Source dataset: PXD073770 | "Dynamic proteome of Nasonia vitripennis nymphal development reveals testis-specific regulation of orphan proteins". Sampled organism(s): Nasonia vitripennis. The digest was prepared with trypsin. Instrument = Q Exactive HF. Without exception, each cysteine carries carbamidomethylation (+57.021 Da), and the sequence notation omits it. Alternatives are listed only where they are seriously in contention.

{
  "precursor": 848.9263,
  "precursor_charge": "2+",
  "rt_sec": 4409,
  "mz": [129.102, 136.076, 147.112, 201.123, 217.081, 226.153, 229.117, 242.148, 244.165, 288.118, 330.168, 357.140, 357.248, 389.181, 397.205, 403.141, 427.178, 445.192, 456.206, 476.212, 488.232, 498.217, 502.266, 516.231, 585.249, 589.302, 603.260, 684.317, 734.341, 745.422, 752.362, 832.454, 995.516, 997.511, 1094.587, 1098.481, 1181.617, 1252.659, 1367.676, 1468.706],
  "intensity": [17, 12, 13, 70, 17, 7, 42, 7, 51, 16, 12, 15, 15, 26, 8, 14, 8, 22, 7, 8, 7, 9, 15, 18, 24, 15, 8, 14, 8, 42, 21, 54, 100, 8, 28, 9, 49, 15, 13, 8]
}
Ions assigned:
147.112: y1
244.165: y2
357.248: y3
745.422: y6
832.454: y7
995.516: y8
1094.587: y9
1181.617: y10
1252.659: y11
1367.676: y12
229.117: b2
330.168: b3
445.192: b4
516.231: b5
603.260: b6
129.102: y1-H2O
226.153: y2-H2O
427.178: b4-H2O
498.217: b5-H2O
585.249: b6-H2O
684.317: b7-H2O
201.123: a2
488.232: a5
217.081: internal-TD
242.148: internal-QL
288.118: internal-TDA
389.181: internal-PYQ
476.212: internal-SPYQ
502.266: internal-PYQL
136.076: Y immonium
Interpretation: DITDASVYSPYQLPK (prob. 0.99)
Bonds covered: 11 of 14; Protein match: 40S ribosomal protein S26 (A0A7M7G8W5); Organism: Nasonia vitripennis; Observed mass: 1695.838 Da; Order not fixed by the main ion series: D1-I2, P10-Q12